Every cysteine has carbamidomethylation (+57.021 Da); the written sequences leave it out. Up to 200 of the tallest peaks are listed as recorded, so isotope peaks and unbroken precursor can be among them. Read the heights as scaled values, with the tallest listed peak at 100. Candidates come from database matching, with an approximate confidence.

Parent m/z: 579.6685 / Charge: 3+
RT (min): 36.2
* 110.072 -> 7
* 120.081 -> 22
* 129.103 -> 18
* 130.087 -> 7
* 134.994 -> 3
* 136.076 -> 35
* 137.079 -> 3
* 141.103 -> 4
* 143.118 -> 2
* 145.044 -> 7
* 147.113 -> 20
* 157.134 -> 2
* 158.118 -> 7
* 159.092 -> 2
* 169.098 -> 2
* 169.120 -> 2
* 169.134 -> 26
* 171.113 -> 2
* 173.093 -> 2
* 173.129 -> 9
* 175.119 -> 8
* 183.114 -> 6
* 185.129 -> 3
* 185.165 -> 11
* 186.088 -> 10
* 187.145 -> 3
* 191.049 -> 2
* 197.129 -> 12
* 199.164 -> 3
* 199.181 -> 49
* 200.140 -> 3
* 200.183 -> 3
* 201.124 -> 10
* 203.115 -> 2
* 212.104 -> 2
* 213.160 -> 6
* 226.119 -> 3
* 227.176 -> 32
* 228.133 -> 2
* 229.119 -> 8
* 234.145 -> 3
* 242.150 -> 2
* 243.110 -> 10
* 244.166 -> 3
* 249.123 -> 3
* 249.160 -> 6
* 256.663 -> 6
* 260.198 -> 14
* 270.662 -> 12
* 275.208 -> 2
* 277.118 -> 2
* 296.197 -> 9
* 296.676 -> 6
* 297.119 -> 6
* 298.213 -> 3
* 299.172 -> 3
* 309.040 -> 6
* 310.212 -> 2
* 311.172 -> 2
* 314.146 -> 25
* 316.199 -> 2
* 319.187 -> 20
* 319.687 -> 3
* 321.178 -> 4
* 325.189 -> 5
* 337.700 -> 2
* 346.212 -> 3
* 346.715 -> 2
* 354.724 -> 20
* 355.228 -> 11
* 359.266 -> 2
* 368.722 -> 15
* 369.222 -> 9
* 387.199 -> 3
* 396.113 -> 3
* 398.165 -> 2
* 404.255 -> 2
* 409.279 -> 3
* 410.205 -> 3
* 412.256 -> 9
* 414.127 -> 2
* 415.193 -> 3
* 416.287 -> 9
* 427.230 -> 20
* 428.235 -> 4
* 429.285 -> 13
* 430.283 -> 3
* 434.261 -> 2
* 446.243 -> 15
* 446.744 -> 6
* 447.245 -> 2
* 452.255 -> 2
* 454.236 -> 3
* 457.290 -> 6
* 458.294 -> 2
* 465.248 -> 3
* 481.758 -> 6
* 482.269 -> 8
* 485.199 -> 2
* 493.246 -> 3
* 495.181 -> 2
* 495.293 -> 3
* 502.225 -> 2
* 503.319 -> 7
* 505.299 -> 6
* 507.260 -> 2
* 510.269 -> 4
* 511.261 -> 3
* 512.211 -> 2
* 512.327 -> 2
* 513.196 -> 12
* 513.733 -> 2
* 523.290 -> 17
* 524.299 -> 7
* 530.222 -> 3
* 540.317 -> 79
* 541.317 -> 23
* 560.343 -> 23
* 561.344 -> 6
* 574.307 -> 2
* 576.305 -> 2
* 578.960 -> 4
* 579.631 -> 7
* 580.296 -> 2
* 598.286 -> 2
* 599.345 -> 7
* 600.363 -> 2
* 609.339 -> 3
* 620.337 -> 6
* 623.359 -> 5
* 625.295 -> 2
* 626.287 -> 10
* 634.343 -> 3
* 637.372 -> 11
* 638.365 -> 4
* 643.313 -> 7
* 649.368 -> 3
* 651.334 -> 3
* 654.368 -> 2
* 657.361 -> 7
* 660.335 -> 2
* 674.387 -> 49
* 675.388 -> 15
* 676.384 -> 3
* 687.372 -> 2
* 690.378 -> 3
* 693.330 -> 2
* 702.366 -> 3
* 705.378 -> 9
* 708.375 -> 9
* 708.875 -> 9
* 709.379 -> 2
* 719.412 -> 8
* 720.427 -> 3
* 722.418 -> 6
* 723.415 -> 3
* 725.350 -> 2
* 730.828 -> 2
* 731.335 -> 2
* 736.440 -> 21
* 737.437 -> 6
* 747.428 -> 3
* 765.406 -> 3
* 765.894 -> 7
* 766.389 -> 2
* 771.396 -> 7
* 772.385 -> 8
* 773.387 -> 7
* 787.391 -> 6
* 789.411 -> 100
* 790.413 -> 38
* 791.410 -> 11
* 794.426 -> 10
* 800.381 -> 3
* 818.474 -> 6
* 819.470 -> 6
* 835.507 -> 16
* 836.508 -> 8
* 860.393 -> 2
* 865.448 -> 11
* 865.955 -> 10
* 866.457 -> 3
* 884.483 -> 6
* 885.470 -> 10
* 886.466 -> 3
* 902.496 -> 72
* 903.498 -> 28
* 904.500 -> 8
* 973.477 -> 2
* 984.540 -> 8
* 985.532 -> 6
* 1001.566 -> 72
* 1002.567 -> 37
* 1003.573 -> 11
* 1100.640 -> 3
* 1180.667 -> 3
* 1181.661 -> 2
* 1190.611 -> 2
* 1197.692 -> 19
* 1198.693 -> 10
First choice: IIANQPVVIDNGSGVIK, 0.99
Mods: none
Mass error: +0.3 ppm
Cleavages seen: 15 of 16
Protein: Beta-centractin (ACTR1B, P42025)
Neutral mass: 1735.984 Da
Residues the ladder does not order: none
Labelled peaks: y1 = 147.113, y2 = 260.198, y3 = 359.266, y4 = 416.287, y5 = 503.319, y6 = 560.343, y7 = 674.387, y7++ = 337.700, y8 = 789.411, y9 = 902.496, y10 = 1001.566, y11 = 1100.640, y12 = 1197.692, y12++ = 599.345, b2 = 227.176, b3 = 298.213, b4 = 412.256, b5 = 540.317, b6 = 637.372, b7 = 736.440, b8 = 835.507, y1-H2O = 129.103, y1-NH3 = 130.087, y7-NH3 = 657.361, y8-H2O = 771.396, y8-NH3 = 772.385, y9-H2O = 884.483, y9-NH3 = 885.470, y10-NH3 = 984.540, y12-NH3 = 1180.667, y13-H2O++ = 654.368, b5-NH3 = 523.290, b6-NH3 = 620.337, b7-NH3 = 719.412, b8-NH3 = 818.474, a2 = 199.181, IA-CO internal = 157.134, PV-CO internal = 169.134, IA internal = 185.129, VI-CO internal = 185.165, AN internal = 186.088, PV internal = 197.129, ID-CO internal = 201.124, VI internal = 213.160, QP internal = 226.119, ID internal = 229.119, NQ internal = 243.110, PVV internal = 296.197, IAN internal = 299.172, ANQ internal = 314.146, QPV internal = 325.189, PVVI internal = 409.279, IANQ internal = 427.230, a2 iso1 = 200.183, IANQ internal iso1 = 428.235, b5 iso1 = 541.317, y6 iso1 = 561.344, y7 iso1 = 675.388, b7 iso1 = 737.437, y8-NH3 iso1 = 773.387, y8 iso1 = 790.413, y8 iso2 = 791.410, b8-NH3 iso1 = 819.470, b8 iso1 = 836.508, y9-NH3 iso1 = 886.466, y9 iso1 = 903.498, y9 iso2 = 904.500, y10 iso1 = 1002.567, y10 iso2 = 1003.573, y12-NH3 iso1 = 1181.661, y12 iso1 = 1198.693

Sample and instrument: Material from Homo sapiens was analysed. MS2 fragmentation method: HCD.